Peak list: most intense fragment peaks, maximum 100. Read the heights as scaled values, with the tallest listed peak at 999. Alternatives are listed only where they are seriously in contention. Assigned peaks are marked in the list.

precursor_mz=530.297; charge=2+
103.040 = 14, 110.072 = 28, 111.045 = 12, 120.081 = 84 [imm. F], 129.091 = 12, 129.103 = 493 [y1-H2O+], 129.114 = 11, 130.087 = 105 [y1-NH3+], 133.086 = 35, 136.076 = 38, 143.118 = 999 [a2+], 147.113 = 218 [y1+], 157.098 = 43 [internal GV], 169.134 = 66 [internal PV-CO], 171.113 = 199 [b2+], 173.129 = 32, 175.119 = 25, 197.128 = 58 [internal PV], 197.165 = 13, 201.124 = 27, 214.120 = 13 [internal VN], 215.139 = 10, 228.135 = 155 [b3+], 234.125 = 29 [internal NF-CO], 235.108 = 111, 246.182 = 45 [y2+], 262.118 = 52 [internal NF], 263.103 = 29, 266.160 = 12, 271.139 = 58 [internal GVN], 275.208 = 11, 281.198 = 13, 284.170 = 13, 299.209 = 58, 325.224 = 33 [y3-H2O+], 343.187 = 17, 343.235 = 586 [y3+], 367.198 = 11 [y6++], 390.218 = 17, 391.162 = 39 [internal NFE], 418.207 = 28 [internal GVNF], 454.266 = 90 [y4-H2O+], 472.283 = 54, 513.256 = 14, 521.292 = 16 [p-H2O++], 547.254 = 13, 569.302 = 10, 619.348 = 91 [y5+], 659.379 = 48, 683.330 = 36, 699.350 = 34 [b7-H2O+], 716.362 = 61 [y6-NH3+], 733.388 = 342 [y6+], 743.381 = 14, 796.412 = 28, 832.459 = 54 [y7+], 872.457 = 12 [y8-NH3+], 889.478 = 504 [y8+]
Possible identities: {"GIGVNFEPVK": "very strong, 99%"}
PTMs: none
Chemical formula: C49H78N12O14
Calculated monoisotopic mass: 1058.5760 Da
Cleavages seen: 7 of 9
Source protein: Iron-dependent hydrogenase (CD630_08930, Q18A87)
Position in protein: 409-418
Taxon: Clostridioides difficile

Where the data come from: Organism: Clostridioides difficile 630. The study characterises CotL, a spore coat protein of Clostridioides difficile needed for assembly of the spore coat and exosporium. Shotgun proteomics of purified spores was used to identify spore proteins. Only one run, from strain 630 spores, is deposited here. The digesting enzyme was trypsin. MS2 spectra: HCD, acquired on Q Exactive HF.